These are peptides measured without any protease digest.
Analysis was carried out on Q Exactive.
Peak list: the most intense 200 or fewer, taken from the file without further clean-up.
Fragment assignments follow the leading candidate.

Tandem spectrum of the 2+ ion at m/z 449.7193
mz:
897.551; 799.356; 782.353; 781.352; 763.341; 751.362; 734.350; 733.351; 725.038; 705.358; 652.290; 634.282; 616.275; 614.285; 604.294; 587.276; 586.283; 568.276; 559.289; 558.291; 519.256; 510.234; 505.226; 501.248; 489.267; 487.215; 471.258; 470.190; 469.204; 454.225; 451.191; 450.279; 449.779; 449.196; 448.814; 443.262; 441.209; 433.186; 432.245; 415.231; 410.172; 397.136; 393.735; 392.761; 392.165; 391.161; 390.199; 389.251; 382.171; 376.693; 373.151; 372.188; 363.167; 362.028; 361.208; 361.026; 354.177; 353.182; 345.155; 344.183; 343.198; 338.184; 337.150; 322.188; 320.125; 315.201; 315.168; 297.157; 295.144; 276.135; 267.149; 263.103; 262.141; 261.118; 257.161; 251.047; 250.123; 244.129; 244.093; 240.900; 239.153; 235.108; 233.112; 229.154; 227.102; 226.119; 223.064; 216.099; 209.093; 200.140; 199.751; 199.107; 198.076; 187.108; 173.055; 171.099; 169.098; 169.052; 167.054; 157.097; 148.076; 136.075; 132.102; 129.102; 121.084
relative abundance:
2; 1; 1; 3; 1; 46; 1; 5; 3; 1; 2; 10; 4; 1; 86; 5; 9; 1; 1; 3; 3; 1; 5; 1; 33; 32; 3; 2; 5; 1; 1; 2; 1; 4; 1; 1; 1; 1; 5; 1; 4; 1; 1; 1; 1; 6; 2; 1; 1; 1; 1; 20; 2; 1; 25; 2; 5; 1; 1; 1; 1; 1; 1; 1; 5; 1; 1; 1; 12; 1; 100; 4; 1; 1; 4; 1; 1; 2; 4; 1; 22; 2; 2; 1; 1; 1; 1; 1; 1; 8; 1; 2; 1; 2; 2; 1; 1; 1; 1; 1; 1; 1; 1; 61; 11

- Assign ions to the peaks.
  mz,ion
267.15,a2
604.29,y6
751.36,y7
489.27,y5
361.21,y3
372.19,internal-DGAK
295.14,b2
586.28,y6-H2O
200.14,internal-AK
391.16,internal-FDGA
432.25,y4
320.13,internal-FDG
733.35,y7-H2O
263.10,internal-FD
257.16,internal-GAK
410.17,b3
244.09,internal-DGA
471.26,y5-H2O
781.35,b7
233.11,y2
244.13,internal-KD
173.06,internal-DG
235.11,internal-FD-CO
315.17,internal-AKD
763.34,b7-H2O
343.20,y3-H2O
344.18,y3-NH3
734.35,y7-H2O isotope
441.21,prec-NH3++
782.35,b7 isotope
392.17,internal-FDGA isotope

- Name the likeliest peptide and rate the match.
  {"FFDGAKDV": 0.99}

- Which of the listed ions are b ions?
  b2, b3 and b7.

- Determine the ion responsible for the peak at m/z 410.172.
  The peak at m/z 410.172 comes from b3, that is, the first 3 residues (FFD), charge 1+.